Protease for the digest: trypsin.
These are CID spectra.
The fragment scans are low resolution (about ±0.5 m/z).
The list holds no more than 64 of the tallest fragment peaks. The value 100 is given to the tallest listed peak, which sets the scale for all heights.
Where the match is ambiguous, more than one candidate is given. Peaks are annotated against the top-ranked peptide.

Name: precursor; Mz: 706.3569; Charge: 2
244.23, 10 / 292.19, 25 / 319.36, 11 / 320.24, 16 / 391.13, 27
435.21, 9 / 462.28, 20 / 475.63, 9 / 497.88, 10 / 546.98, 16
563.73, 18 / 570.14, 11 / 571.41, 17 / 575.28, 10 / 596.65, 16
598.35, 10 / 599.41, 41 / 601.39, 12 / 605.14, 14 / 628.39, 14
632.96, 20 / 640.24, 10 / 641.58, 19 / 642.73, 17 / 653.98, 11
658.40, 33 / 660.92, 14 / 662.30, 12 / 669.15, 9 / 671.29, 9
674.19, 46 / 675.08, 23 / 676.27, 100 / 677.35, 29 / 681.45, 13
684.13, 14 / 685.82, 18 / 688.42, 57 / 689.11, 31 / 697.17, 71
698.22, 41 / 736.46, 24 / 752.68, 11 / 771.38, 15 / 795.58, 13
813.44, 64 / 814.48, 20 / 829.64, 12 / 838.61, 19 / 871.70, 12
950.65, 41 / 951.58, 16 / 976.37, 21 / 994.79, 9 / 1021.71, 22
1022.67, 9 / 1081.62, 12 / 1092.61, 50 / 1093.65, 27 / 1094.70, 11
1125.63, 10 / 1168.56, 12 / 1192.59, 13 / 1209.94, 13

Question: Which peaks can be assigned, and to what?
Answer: y2 +PK (244.23); y6 (676.27); y7 +H (813.44); y8 +H (950.65); y9 +A (1021.71); y10 +A (1092.61); y10²⁺ (546.98); y11²⁺ +V (596.65); b2 +[Carbamidomethyl]-YV (320.24); b3 +A (391.13); b4 +A (462.28); b5 +H (599.41); b6 +H (736.46); b9 +PFT (1081.62); b10 +S (1168.56); a2 (292.19); a5 (571.41); parent-H2O²⁺ (697.17); y6+i (677.35); y7+i (814.48); y8+i (951.58); y9+i (1022.67); y10+i (1093.65)

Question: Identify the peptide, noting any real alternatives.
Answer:
1. [Carbamidomethyl]-YVAAHHPFTSPK, 85%

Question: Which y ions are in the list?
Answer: y2, y6, y7, y8, y9, y10 and y11.

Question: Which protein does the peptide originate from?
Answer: Aspartate--tRNA ligase (aspS, A6QHH2), residues 447 to 458.

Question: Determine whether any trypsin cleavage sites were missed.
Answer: No.